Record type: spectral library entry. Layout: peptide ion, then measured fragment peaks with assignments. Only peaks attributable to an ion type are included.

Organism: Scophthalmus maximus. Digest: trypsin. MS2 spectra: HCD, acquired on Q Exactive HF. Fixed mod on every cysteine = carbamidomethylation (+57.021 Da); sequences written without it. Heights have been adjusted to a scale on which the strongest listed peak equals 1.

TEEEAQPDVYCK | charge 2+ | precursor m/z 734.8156
129.101; I=0.03 [y1-H2O]
147.113; I=0.07 [y1]
200.103; I=0.07 [int AQ]
203.103; I=0.35 [a2]
213.087; I=0.06 [b2-H2O]
231.098; I=0.45 [b2]
241.082; I=0.08 [int EE-H2O]
259.093; I=0.14 [int EE]
307.144; I=0.19 [y2]
330.129; I=0.07 [int EEA]
360.140; I=0.18 [b3]
370.122; I=0.03 [int EEE-H2O]
388.133; I=0.03 [int EEE]
412.180; I=0.03 [int AQPD]
458.185; I=0.03 [int EEAQ]
470.206; I=0.17 [y3]
489.182; I=0.12 [b4]
542.204; I=0.05 [b5-H2O]
560.221; I=0.06 [b5]
569.271; I=0.10 [y4]
684.303; I=0.03 [y5]
688.271; I=0.04 [b6]
781.354; I=1.00 [y6]
892.390; I=0.21 [y7-NH3]
909.419; I=0.09 [y7]
980.451; I=0.29 [y8]
1109.490; I=0.16 [y9]
1220.525; I=0.04 [y10-H2O]
1221.505; I=0.03 [y10-NH3]
1238.535; I=0.23 [y10]
Match confidence: very high

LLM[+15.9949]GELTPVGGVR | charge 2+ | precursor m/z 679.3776
175.119; I=0.14 [y1]
199.107; I=0.05 [int TP]
199.180; I=0.38 [a2]
205.064; I=0.20 [int M[+15.9949]G]
227.175; I=0.25 [b2]
261.126; I=0.07 [int LM[+15.9949]]
334.106; I=0.24 [int M[+15.9949]GE]
374.210; I=0.15 [b3]
388.229; I=0.11 [y4]
447.190; I=0.14 [int LM[+15.9949]GE]
496.277; I=0.06 [b5-CH4SO]
532.283; I=0.06 [a5]
534.300; I=0.11 [y11-CH4SO 2+]
557.292; I=0.08 [y11-H2O 2+]
557.782; I=0.07 [y11-NH3 2+]
560.273; I=0.11 [b5]
566.295; I=0.17 [y11 2+]
584.352; I=1.00 [y6]
622.841; I=0.06 [y12 2+]
685.399; I=0.71 [y7]
798.484; I=0.71 [y8]
927.527; I=0.19 [y9]
984.550; I=1.00 [y10]
1067.588; I=0.19 [y11-CH4SO]
1131.576; I=0.41 [y11]
Match confidence: very high